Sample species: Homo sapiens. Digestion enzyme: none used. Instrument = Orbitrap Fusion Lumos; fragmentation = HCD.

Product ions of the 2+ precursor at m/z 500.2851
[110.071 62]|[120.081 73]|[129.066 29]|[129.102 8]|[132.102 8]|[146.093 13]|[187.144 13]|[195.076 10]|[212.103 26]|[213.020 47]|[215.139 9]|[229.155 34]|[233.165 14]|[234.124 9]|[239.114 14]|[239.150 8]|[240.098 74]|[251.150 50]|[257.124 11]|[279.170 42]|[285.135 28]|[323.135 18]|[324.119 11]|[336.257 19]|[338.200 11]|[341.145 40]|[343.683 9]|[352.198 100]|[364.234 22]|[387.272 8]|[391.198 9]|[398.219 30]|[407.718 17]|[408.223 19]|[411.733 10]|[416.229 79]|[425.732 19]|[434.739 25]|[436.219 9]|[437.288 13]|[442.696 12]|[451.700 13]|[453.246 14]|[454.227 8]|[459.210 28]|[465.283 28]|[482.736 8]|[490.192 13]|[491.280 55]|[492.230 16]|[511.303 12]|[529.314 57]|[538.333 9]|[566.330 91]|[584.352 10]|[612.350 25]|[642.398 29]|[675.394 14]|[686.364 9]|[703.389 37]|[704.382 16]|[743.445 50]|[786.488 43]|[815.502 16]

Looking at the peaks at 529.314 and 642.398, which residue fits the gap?
Measured gap 113.084 versus residue mass 113.084: a match to leucine or isoleucine (L/I).

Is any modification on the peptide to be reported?
The answer is no.

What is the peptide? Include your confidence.
QQTLLHFI
Confidence in the match: confident, 99%

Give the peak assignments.
352.198: b6-H2O^2 | 566.330: b5-H2O | 416.229: y3 | 240.098: b2-NH3 | 120.081: F immonium | 110.071: H immonium | 529.314: y4 | 491.280: precursor-H2O^2 | 743.445: y6 | 251.150: internal-LH | 279.170: y2 | 341.145: b3-NH3 | 703.389: b6-H2O | 398.219: y3-H2O | 642.398: y5 | 285.135: internal-HF | 465.283: internal-TLLH | 434.739: b7^2 | 364.234: internal-LLH | 425.732: b7-H2O^2 | 453.246: b4-H2O | 239.114: b2-H2O | 187.144: internal-TL-CO | 511.303: y4-H2O | 257.124: b2 | 215.139: internal-TL | 132.102: y1 | 454.227: b4-NH3

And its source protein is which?
Bile acid receptor (NR1H4, Q96RI1), residues 263 to 270.

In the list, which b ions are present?
b2 and b7.

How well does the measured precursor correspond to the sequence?
From the calculated m/z, 500.2847, an error of +0.7 ppm follows.

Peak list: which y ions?
y1, y2, y3, y4, y5 and y6.